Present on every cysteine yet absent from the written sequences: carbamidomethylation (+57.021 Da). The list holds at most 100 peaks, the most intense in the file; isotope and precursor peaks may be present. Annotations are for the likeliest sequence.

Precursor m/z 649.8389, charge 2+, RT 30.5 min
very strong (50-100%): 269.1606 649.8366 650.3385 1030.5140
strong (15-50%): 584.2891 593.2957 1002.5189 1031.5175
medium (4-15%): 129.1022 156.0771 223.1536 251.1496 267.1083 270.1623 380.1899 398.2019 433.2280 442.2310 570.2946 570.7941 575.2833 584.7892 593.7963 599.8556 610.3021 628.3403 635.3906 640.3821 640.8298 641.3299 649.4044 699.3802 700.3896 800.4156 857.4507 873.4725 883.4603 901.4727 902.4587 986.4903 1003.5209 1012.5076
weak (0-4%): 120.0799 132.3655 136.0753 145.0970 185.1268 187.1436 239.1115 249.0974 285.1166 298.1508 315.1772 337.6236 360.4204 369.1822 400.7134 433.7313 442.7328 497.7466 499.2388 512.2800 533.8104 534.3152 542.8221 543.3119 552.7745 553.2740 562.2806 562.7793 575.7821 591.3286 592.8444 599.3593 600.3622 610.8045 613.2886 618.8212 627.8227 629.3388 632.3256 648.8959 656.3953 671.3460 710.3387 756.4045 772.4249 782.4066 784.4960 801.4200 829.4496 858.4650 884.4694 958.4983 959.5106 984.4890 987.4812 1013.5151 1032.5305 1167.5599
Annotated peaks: y(2) +HI = 269.1606 | y(3) +E = 398.2019 | y(9) = 984.4890 | b(3) +GTR = 315.1772 | b(6) +ALE = 628.3403 | b(7) +A = 699.3802 | b(8) +T = 800.4156 | b(8)++ = 400.7134 | b(9) +T = 901.4727 | b(10) +E = 1030.5140 | b(11)++ +H = 584.2891 | y(2)-H2O = 251.1496 | y(3)-H2O = 380.1899 | b(3)-NH3 = 298.1508 | b(8)-H2O = 782.4066 | b(9)-H2O = 883.4603 | b(9)-H2O++ = 442.2310 | b(10)-H2O = 1012.5076 | b(11)-H2O++ = 575.2833 | a(8) = 772.4249 | a(9) = 873.4725 | a(10) = 1002.5189 | parent-H2O++ = 640.8298 | parent-NH3++ = 641.3299 | parent++ = 649.8366 | int(AL) = 185.1268 | int(EH-CO) = 239.1115 | int(EH-H2O) = 249.0974 | int(EH) = 267.1083 | y(2) M+1 = 270.1623 | b(9)-H2O++ M+1 = 442.7328 | b(11)-H2O++ M+1 = 575.7821 | b(11)++ M+1 = 584.7892 | b(6) M+1 = 629.3388 | parent++ M+1 = 650.3385 | b(7) M+1 = 700.3896 | b(8) M+1 = 801.4200 | b(9)-H2O M+1 = 884.4694 | a(10) M+1 = 1003.5209 | b(10)-H2O M+1 = 1013.5151 | b(10) M+1 = 1031.5175
Suggested sequence: GTRALEATTEHI (prob. 0.99)
Formula: C54H91N17O20
Protein's organism: Homo sapiens
Neutral mass: 1297.663 Da
Cleavage: one end was not made by the enzyme

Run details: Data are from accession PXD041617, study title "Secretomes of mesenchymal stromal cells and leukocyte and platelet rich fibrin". Sample: Homo sapiens. Conditioned media (48 h supplement-free culture or L-PRF), 3 kDa ultrafiltration, BCA assay, 10 µg protein trypsin digested; 0.5 µg peptides on Ultimate 3000 nano-LC with Orbitrap Exploris 480, label-free quantitation. Protease used: trypsin. Spectra were acquired by HCD fragmentation.